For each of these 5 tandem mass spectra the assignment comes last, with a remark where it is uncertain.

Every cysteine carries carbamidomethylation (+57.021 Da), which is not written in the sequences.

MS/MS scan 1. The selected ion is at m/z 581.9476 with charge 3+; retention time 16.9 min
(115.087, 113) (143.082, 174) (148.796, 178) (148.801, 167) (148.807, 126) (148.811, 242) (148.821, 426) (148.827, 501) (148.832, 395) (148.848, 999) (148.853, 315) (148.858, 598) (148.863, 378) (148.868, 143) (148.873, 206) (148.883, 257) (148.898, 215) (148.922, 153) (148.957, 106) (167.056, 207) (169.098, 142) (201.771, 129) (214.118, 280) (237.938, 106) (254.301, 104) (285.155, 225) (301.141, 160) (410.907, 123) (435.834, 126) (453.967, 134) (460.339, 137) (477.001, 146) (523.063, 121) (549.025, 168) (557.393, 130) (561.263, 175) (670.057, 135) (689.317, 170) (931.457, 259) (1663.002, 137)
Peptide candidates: {"AAAAAAN(deam)GDVNGADAAERK": "50%"}
Fragment ions: a2 115.087, b2 143.082, b3 214.118, b4 285.155, y9 931.457

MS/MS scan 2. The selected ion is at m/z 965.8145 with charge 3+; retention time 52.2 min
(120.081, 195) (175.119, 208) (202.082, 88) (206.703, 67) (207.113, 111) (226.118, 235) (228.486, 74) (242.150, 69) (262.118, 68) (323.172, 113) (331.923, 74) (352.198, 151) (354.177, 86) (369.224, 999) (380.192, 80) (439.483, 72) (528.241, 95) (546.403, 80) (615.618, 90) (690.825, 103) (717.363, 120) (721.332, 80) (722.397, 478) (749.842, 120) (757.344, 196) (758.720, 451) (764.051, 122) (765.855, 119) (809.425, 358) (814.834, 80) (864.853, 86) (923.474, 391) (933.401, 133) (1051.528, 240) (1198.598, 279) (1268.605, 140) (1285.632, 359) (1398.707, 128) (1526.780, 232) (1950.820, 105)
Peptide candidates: {"FNSPTNSQGPPQLGALSFQNSPQQPPR at M+1": "90%"}
Modified residues: none
Calculated mass: 2893.4107 Da
Fragment ions: Imm-F 120.081, y1 175.119, internal NS 202.082, internal PQ 226.118, internal QL 242.150, b2 262.118, internal PPQ 323.172, y3-17 352.198, internal PQQ 354.177, y3 369.224, internal QGPP 380.192, internal PTNSQ 528.241, y6 722.397, y7 809.425, y8 923.474, b9 933.401, y9 1051.528, y10 1198.598, y11-17 1268.605, y11 1285.632, y12 1398.707, y14 1526.780

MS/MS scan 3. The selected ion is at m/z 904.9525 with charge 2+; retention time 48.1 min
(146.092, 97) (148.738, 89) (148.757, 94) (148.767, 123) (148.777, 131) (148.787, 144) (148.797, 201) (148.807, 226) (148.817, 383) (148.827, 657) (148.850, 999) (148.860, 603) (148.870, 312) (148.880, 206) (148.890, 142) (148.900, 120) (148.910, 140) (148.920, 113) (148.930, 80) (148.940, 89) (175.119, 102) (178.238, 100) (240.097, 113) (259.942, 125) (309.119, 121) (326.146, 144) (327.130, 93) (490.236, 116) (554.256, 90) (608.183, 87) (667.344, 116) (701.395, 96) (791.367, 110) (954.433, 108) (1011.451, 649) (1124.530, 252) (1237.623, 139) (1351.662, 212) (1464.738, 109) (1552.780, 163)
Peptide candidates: {"QQSINLLGYETASNNR at M+1": "99%"}
Modified residues: none
Calculated mass: 1806.8860 Da
Fragment ions: y1 175.119, b2-17 240.097, b3-18 326.146, b3-17 327.130, y4 490.236, b5-17 554.256, b6-17 667.344, y7 791.367, y8 954.433, y9 1011.451, y10 1124.530, y11 1237.623, y12 1351.662, y13 1464.738

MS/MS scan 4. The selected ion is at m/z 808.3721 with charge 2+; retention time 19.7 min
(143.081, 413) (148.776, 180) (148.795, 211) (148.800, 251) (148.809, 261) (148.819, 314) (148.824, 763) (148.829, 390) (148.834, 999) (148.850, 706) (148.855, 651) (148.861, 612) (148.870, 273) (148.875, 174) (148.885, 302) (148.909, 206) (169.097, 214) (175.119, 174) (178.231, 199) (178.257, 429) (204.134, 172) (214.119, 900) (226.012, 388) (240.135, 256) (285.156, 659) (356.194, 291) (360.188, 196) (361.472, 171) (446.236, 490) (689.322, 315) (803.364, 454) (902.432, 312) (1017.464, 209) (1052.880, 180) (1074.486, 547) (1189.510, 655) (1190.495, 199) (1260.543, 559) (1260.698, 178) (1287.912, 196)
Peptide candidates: {"AAAAAAN(deam)GDVNGADAAER": "90%"}
Modified residues: deamidation on N7
Calculated mass: 1614.7234 Da
Fragment ions: b2 143.081, y1 175.119, b3 214.119, b4 285.156, b5 356.194, y4 446.236, y7 689.322, y8 803.364, y9 902.432, y10 1017.464, y11 1074.486, y12 1189.510, y13 1260.543

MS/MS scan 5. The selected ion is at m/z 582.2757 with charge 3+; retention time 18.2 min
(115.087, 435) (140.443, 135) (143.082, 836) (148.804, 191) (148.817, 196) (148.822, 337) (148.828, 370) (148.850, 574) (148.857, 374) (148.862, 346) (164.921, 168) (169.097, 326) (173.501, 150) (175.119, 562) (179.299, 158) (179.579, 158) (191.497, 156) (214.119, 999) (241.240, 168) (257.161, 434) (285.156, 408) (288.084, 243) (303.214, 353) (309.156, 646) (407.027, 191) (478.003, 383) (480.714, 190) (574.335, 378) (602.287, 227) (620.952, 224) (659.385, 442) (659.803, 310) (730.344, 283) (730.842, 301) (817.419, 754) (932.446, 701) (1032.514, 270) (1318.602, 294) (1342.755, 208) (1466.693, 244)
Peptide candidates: {"AAAAAAN(deam)GDVN(deam)GADAAERK": "98%"}
Modified residues: deamidation on N7 and deamidation on N11
Calculated mass: 1743.8024 Da
Fragment ions: a2 115.087, b2 143.082, b3 214.119, a4 257.161, b4 285.156, internal N(deam)GD 288.084, y2 303.214, y5 574.335, y12^2 602.287, y13^2 659.803, y15^2 730.842, y8 817.419, y9 932.446, y13 1318.602

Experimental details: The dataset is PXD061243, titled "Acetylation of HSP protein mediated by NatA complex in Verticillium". The sample derives from Verticillium dahliae. Mycelia ground in liquid nitrogen, lysed, GFP- or Flag-bead immunoprecipitation, glycine pH 2.8 elution, FASP digestion; 75-min DDA LC-MS/MS on an Orbitrap (Q Exactive HF-X). Sample conditions: strain: Vd592; material: mycelium. Enzyme: trypsin. Frag. method: HCD.